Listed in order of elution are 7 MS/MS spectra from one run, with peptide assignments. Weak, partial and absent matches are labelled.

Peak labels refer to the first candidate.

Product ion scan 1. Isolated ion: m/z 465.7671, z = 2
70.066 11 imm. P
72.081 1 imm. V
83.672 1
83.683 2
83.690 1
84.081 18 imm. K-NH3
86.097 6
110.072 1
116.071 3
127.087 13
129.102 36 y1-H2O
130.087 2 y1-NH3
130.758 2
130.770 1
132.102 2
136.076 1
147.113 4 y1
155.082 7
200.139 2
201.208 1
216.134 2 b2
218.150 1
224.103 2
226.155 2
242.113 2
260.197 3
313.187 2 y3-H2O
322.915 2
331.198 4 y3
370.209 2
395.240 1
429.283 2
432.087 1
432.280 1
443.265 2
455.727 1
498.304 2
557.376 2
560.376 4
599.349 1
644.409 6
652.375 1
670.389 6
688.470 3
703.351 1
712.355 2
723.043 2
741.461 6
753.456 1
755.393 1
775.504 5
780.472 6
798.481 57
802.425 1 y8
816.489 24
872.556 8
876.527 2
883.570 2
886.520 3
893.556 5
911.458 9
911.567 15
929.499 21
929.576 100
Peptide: KSSTPVPSK 0.60 / KAAGAISAEL 0.10
Another sequence also explains some of the peaks.
Measured neutral mass: 929.520 Da
Another precursor seems to contribute: GPSKKTAKL (2+), giving y1 132.102, b2 155.082, b3 242.113, y2 260.197, b4 370.209, y4 432.280, b5 498.304, y5 560.376, b6 599.349, b7 670.389, y6 688.470, y7 775.504, b8 798.481, y8 872.556

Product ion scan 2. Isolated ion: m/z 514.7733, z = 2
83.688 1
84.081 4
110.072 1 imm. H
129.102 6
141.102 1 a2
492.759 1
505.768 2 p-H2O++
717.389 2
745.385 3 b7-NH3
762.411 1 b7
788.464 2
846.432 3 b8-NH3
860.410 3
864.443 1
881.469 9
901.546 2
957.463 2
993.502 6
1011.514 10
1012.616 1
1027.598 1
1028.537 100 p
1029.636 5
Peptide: APRRSGHTF 0.60
Measured neutral mass: 1027.532 Da

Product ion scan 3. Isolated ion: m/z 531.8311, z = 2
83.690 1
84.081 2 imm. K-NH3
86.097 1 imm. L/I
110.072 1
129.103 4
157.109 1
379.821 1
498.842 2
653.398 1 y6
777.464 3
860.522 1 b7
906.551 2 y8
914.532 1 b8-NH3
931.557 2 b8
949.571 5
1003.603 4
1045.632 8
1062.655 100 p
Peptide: RPRPPQKAL 0.90
Calculated monoisotopic mass: 1061.6458 Da
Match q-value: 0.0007
Organism: Homo sapiens
Measured neutral mass: 1061.648 Da

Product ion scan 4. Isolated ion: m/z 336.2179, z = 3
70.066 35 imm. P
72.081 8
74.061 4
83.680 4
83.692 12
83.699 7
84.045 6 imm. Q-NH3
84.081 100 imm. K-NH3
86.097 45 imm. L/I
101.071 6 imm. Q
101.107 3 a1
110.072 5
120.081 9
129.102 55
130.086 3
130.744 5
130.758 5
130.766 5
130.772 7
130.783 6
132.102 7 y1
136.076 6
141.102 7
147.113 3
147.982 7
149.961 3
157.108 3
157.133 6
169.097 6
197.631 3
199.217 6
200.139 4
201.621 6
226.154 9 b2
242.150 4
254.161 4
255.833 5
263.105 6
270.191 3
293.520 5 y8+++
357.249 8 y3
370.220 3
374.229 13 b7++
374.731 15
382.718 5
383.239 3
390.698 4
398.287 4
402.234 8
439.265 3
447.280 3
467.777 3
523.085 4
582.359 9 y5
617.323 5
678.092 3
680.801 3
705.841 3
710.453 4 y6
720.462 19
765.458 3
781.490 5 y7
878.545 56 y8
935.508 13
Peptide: KPAKPQPKL 0.99
Calculated monoisotopic mass: 1005.6335 Da
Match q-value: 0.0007
Organism: Homo sapiens
Measured neutral mass: 1005.632 Da

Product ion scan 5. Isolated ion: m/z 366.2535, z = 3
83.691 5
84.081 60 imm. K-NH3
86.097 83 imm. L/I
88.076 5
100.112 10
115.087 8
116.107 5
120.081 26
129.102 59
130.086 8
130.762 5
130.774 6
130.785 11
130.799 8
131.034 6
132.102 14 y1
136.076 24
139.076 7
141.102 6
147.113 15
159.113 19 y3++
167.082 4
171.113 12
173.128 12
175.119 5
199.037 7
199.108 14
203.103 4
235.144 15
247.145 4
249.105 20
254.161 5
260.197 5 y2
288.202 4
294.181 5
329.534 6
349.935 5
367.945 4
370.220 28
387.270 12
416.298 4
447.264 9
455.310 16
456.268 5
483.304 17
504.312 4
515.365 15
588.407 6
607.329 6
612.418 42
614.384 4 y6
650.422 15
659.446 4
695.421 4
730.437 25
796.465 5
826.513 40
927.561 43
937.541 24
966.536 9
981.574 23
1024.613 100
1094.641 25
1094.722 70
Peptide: KLLKPISGKL 0.75
Measured neutral mass: 1095.739 Da
Another precursor seems to contribute: RVNIPKVLR (3+), giving y1 175.119, y2 288.202, b3 370.220, y3 387.270, b4 483.304, y4 515.365, y5 612.418

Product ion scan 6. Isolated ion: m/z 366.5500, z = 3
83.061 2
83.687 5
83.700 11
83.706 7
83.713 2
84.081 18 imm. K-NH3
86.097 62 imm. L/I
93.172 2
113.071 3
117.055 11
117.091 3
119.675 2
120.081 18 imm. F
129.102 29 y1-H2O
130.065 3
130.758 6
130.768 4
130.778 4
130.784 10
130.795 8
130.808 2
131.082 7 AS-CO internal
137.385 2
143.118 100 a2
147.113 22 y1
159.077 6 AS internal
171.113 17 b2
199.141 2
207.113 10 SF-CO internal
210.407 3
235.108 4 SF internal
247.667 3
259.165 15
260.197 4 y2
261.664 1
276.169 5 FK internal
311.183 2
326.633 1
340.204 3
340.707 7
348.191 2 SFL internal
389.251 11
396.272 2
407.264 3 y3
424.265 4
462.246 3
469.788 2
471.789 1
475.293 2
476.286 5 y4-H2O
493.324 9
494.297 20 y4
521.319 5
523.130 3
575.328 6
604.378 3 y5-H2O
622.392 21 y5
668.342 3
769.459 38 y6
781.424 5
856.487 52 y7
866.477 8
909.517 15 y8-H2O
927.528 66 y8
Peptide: GLASFKSFLK 0.99
Calculated monoisotopic mass: 1096.6281 Da
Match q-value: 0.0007
Organism: Homo sapiens
Measured neutral mass: 1096.628 Da
Another precursor seems to contribute: GPRLPWTRL (3+), giving b3 311.183, y3 389.251, b4 424.265, b5 521.319, y4 575.328

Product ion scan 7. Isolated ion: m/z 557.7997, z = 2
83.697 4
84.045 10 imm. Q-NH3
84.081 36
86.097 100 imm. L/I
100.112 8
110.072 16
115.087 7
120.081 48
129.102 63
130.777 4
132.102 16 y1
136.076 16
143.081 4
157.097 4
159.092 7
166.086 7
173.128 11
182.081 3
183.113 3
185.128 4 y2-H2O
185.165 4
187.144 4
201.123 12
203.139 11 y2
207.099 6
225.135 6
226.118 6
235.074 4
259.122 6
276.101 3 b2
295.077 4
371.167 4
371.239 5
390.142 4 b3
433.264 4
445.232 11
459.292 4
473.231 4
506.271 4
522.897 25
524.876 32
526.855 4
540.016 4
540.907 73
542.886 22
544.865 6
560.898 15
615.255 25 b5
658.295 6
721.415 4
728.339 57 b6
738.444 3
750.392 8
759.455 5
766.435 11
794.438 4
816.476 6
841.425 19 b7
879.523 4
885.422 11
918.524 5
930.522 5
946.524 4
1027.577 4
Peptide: M[Oxidation]QNPQILAAL 0.99
Calculated monoisotopic mass: 1113.5852 Da
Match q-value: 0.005
Organism: Homo sapiens
Measured neutral mass: 1113.585 Da

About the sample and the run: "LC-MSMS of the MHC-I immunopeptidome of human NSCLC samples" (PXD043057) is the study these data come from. In terms of species, the sample is from Homo sapiens. Recorded for this sample: material: lung tumor tissue; clinical group: non-small cell lung carcinoma; extract: MHC class I immunoprecipitation (W6/32), eluted peptides. Keep in mind that nobody digested this sample with a protease before measuring it. Data were collected on orbitrap.